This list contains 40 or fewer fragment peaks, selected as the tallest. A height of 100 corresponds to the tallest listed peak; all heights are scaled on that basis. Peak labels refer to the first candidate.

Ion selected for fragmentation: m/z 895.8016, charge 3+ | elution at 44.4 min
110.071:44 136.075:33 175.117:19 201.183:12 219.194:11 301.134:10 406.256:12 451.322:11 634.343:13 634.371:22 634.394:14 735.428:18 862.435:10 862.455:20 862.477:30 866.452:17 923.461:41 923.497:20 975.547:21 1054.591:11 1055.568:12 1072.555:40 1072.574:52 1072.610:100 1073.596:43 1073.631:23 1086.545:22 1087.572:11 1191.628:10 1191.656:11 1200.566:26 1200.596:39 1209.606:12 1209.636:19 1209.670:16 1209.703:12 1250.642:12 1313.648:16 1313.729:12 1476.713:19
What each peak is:
mz,ion
175.117,y1 +R
862.455,y8
975.547,y9 +L
1072.610,y10 +P
1209.670,y11 +H
406.256,b1 +[iTRAQ8plex]-T
634.371,b3 +LD
735.428,b4 +T
866.452,b5 +M
923.497,b6 +G
1086.545,b7 +Y
1200.596,b8 +N
1313.648,b9 +L
1476.713,b10 +Y
1054.591,y10-H2O
1055.568,y10-NH3
1191.656,y11-H2O
110.071,H immonium
136.075,Y immonium
First choice: [iTRAQ8plex]-TLDTMGYNLYHPLGSELTSIR
Assignment confidence: very high
Mods: an iTRAQ 8-plex tag on the N-terminus
Molecular formula: C112[13C]7H189N30[15N]O37S
Error: +1.6 ppm
Share of listed intensity explained: 53%
Bond coverage: 13 of 20
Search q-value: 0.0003
Protein's organism: Felis catus
Residues the ladder does not order: L2-D3, G14-I20

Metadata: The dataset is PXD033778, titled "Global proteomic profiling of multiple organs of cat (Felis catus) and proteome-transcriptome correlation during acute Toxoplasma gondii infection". The analysed material came from Felis catus. Sample conditions: time: 7 days post-infection. Digested with trypsin. Spectrometer: TripleTOF 5600.